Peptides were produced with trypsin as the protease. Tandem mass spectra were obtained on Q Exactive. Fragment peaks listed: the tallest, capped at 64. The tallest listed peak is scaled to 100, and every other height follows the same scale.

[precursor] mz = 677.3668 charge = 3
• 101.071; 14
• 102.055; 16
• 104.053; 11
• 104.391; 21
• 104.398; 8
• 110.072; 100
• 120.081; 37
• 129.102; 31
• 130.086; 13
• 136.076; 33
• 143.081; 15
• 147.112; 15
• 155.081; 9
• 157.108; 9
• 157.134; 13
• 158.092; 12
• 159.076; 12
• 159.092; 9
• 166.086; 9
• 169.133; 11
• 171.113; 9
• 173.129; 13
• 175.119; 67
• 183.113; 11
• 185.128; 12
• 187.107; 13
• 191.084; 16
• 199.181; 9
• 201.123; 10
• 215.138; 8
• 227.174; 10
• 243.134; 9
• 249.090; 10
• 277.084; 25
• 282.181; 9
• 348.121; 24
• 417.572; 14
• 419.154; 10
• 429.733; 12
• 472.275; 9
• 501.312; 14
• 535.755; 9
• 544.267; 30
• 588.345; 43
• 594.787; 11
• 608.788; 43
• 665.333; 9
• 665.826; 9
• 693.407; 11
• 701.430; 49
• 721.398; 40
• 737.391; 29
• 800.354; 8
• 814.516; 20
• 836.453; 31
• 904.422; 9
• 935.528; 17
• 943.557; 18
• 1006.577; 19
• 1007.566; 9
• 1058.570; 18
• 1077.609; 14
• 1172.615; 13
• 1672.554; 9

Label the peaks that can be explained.
y1 +R 175.119
y5 501.312
y6 +S 588.345
y7 +L 701.430
y8 +I 814.516
y9 +E 943.557
y11 +ND 1172.615
b7 721.398
b8^2 +H 429.733
b10^2 +ND 544.267
b11^2 +E 608.788
b12^2 +I 665.333
y1-18 157.108
y1-17 158.092
b10-17^2 535.755
a7 693.407
internal AA 143.081
internal AL-28 157.134
internal SA 159.076
internal LG 171.113
internal LS-28 173.129
internal LS-18 183.113
internal AL 185.128
internal IL-28 199.181
internal LS 201.123
internal EI-28 215.138
internal IL 227.174
internal EI 243.134
internal PAL 282.181
Imm-E 102.055
Imm-H 110.072

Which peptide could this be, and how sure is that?
RPPALGEHNDEILSALAAR [0.99]